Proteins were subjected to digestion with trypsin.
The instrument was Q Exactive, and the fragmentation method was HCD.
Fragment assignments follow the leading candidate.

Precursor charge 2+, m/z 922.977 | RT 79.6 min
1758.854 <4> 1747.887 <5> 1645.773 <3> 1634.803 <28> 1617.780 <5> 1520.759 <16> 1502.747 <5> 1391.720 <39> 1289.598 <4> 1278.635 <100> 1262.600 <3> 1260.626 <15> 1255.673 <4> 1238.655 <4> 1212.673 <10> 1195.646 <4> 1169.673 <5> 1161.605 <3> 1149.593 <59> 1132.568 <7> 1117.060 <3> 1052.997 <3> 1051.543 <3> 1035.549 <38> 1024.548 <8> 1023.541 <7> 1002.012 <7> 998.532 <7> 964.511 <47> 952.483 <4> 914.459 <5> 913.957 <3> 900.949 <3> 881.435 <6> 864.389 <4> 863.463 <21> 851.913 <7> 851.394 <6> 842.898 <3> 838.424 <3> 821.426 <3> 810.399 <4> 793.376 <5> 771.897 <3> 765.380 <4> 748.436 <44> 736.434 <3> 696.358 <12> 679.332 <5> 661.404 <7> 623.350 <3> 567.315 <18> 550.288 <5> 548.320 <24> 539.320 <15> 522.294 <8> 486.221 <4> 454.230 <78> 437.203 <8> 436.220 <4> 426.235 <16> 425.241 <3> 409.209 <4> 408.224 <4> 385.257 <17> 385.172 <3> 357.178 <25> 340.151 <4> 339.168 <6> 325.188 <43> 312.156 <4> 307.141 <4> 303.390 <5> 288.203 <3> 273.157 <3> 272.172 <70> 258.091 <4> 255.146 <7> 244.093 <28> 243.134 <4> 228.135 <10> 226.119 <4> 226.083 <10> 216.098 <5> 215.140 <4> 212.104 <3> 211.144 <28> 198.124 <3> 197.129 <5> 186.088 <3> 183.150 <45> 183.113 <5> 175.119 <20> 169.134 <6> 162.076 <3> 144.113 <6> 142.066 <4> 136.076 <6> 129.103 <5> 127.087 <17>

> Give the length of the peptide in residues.
It contains 16 residues.

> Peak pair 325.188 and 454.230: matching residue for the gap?
Spacing 129.042 -> glutamate (E), residue mass 129.043.

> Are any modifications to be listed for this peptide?
No, none to report.

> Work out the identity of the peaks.
Imm-Y 136.08; y1 175.12; a2 183.15; NA internal 186.09; b2 211.14; EI-CO internal 215.14; NE-CO internal 216.10; NE-H2O internal 226.08; LN internal 228.14; EI internal 243.13; NE internal 244.09; y2-NH3 255.15; y2 272.17; b3 325.19; LNE-H2O internal 339.17; LNE internal 357.18; y3 385.26; a4 426.24; b4-H2O 436.22; b4-NH3 437.20; b4 454.23; NEIE internal 486.22; a5 539.32; y4 548.32; b5-NH3 550.29; b5 567.32; y5 661.40; b6-NH3 679.33; b6 696.36; y6 748.44; b7-NH3 793.38; b7 810.40; y7 863.46; b8 881.44; prec-NH3²⁺ 914.46; y8 964.51; y9 1035.55; y10-NH3 1132.57; y10 1149.59; y11-H2O 1260.63; y11 1278.64; y12 1391.72; y13-H2O 1502.75; y13 1520.76; y14-NH3 1617.78; y14 1634.80; y15 1747.89

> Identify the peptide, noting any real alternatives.
1. PLNEIENATDSIYIPR (0.99)

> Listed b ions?
b2, b3, b4, b5, b6, b7 and b8.

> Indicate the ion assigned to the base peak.
The peak at m/z 1278.635 is assigned to y11, which represents the last 11 residues (ENATDSIYIPR), charge 1+.

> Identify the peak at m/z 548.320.
m/z 548.320 is assigned as y4, that is, the last 4 residues (YIPR), charge 1+.

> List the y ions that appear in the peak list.
y1, y2, y3, y4, y5, y6, y7, y8, y9, y10, y11, y12, y13, y14 and y15.